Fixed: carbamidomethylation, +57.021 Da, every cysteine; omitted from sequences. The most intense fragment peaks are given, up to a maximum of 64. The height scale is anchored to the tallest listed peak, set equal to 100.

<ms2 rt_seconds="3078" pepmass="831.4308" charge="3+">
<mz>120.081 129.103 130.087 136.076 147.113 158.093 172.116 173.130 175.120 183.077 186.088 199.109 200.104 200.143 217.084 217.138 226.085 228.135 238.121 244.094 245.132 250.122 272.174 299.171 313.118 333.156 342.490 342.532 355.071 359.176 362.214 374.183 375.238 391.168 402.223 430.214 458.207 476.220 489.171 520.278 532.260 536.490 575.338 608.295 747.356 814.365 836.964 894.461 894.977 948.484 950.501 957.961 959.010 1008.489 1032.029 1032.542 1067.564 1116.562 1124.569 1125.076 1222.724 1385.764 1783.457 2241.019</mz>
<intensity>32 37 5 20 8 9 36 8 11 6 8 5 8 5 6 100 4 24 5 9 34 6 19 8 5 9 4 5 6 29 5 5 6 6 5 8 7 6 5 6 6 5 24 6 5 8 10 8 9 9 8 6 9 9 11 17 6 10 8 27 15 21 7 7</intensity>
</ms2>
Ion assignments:
147.113	y(1) +K
575.338	y(5)
1222.724	y(10)
1385.764	y(11) +Y
836.964	y(14) 2+ +SSI
894.461	y(15) 2+ +N(deam)
1032.029	y(17) 2+ +FQ
1067.564	y(18) 2+ +A
1124.569	y(19) 2+ +N
245.132	b(2) +ML
359.176	b(3) +N
430.214	b(4) +A
129.103	y(1)-H2O
130.087	y(1)-NH3
217.138	a(2)
158.093	internal NA-CO
186.088	internal NA
217.084	internal SE
228.135	internal LN
244.094	internal QN(deam)
299.171	internal LNA
333.156	internal NAF
520.278	internal KEYV
120.081	F immonium
136.076	Y immonium
Putative peptide: MLNAFQN(deam)SSIYKEYVKSEVIK (confidence 0.75); MLNAFQ(deam)NSSIYKEYVKSEVIK (confidence 0.15)
Protein match: Transmembrane protease serine 11B (TMPRSS11B, Q86T26) | Residues: 81-101 | Protein's organism: Homo sapiens

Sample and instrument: The sample material stems from Homo sapiens. Protease for the digest: trypsin. These are HCD spectra.